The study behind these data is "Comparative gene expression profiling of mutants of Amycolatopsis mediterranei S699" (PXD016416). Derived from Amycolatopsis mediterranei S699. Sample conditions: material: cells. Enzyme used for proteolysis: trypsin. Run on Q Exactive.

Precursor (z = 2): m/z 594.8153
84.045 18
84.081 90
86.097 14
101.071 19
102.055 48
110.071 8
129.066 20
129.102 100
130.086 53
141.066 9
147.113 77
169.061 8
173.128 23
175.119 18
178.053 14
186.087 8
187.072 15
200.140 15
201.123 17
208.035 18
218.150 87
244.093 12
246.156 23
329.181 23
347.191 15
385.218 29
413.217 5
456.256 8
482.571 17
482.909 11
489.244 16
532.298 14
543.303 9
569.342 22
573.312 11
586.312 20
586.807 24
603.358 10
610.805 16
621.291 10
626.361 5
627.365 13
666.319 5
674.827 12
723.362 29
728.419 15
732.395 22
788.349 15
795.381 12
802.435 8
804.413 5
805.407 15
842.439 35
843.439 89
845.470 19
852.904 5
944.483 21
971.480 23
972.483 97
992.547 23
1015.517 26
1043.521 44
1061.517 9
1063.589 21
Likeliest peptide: RLDAIGTDEAK (prob. 0.99)
Molecular formula: C49H85N15O19; Precursor error: +1.2 ppm; Bonds covered: 7 of 10; Neutral mass: 1187.616 Da; Residues whose order the peaks leave open: R1-D3, T7-D8
Explained peaks:
84.045 18 Imm-E-H2O
84.081 90 Imm-K-NH3
86.097 14 Imm-L/I
101.071 19 ?
102.055 48 Imm-E
110.071 8 ?
129.066 20 ?
129.102 100 y1-H2O+
130.086 53 y1-NH3+
141.066 9 ?
147.113 77 y1+
169.061 8 ?
173.128 23 ?
175.119 18 ?
178.053 14 ?
186.087 8 ?
187.072 15 ?
200.140 15 y2-H2O+
201.123 17 y2-NH3+
208.035 18 ?
218.150 87 y2+
244.093 12 ?
246.156 23 ?
329.181 23 y3-H2O+
347.191 15 y3+
385.218 29 b3+
413.217 5 ?
456.256 8 b4+
482.571 17 ?
482.909 11 ?
489.244 16 ?
532.298 14 ?
543.303 9 ?
569.342 22 b5+
573.312 11 ?
586.312 20 ?
586.807 24 ?
603.358 10 ?
610.805 16 ?
621.291 10 ?
626.361 5 b6+
627.365 13 ?
666.319 5 ?
674.827 12 ?
723.362 29 ?
728.419 15 ?
732.395 22 ?
788.349 15 ?
795.381 12 ?
802.435 8 ?
804.413 5 y8+
805.407 15 ?
842.439 35 b8+
843.439 89 ?
845.470 19 ?
852.904 5 ?
944.483 21 ?
971.480 23 b9+
972.483 97 ?
992.547 23 ?
1015.517 26 ?
1043.521 44 ?
1061.517 9 ?
1063.589 21 ?